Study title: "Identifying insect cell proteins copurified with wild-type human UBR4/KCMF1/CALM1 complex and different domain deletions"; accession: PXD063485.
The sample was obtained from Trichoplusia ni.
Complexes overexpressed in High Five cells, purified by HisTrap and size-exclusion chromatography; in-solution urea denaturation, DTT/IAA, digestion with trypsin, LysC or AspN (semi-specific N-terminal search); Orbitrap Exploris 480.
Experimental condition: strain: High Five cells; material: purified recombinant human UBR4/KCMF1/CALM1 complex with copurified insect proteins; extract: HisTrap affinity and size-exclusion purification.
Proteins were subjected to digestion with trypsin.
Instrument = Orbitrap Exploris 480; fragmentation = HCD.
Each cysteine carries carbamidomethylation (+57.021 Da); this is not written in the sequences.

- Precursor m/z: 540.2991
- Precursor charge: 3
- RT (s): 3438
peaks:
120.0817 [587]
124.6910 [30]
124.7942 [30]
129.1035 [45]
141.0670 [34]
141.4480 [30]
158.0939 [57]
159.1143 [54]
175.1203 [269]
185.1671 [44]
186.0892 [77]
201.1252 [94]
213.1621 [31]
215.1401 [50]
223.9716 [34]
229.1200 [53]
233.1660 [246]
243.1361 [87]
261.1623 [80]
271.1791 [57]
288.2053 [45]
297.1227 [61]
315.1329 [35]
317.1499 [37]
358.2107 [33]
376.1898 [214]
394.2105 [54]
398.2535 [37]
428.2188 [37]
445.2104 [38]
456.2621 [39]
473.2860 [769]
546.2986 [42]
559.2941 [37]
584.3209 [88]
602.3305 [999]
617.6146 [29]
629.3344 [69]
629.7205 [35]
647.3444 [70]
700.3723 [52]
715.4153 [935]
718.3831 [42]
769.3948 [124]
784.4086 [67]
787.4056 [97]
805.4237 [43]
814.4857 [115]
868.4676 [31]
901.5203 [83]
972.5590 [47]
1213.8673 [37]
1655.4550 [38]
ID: FLDLGTASVLEGQLR (99%)
Modifications: none | Explained intensity: 88% | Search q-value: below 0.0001 | Species: Trichoplusia ni | Observed mass: 1617.875 Da | Order not fixed by the main ion series: F1-L2, L4-G5, G12-Q13
Explained peaks: immonium F (120.0817), y1-NH3 (158.0939), y1 (175.1203), internal VL-CO (185.1671), internal GQ (186.0892), internal LD-CO (201.1252), internal VL (213.1621), internal LE-CO (215.1401), internal LD (229.1200), a2 (233.1660), internal LE (243.1361), b2 (261.1623), y2-NH3 (271.1791), y2 (288.2053), internal EGQ-H2O (297.1227), internal EGQ (315.1329), internal GTAS (317.1499), y6(2+) (358.2107), b3 (376.1898), y3-H2O (398.2535), internal LEGQ (428.2188), y4-NH3 (456.2621), y4 (473.2860), b5 (546.2986), y5-H2O (584.3209), y5 (602.3305), b6-H2O (629.3344), b6 (647.3444), b7-H2O (700.3723), y6 (715.4153), b7 (718.3831), b8-H2O (787.4056), b8 (805.4237), y7 (814.4857), y8 (901.5203), y9 (972.5590)